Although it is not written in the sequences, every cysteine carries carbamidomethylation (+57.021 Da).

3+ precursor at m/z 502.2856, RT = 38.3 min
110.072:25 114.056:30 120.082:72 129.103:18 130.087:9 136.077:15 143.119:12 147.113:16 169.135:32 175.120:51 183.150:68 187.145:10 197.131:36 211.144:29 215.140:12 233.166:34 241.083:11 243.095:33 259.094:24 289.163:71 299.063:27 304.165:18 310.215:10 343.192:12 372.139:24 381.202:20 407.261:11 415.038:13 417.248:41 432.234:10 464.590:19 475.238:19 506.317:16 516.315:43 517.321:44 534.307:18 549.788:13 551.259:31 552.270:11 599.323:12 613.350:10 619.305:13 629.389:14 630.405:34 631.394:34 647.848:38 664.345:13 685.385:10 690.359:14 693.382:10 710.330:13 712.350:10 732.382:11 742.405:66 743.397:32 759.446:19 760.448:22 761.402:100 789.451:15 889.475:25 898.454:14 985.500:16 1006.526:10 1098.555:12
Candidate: LPPVLSHPIFDNR 0.99
Monoisotopic mass: 1503.8198 Da
Error: +10.1 ppm
Intensity explained: 44%
Bond coverage: 11 of 12
Organism: Homo sapiens
Neutral mass: 1503.835 Da
Peak assignments:
mz,ion
110.072,immonium H
120.082,immonium F
175.120,y_1
183.150,a_2
211.144,b_2
289.163,y_2
310.215,internal PVL
381.202,y_6^2+
407.261,b_4
432.234,y_11^3+
464.590,y_12^3+
534.307,internal PVLSH
549.788,y_9^2+
551.259,y_4
599.323,y_10^2+
647.848,y_11^2+
664.345,y_5
743.397,y_6-H2O
761.402,y_6
898.454,y_7
985.500,y_8
1098.555,y_9

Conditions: The sample derives from Homo sapiens. The sample: material: kidney biopsy, formalin-fixed paraffin-embedded; clinical group: focal segmental glomerulosclerosis (children). The protein sample was treated with trypsin for digestion. Acquisition details: instrument Q Exactive HF, fragmentation HCD.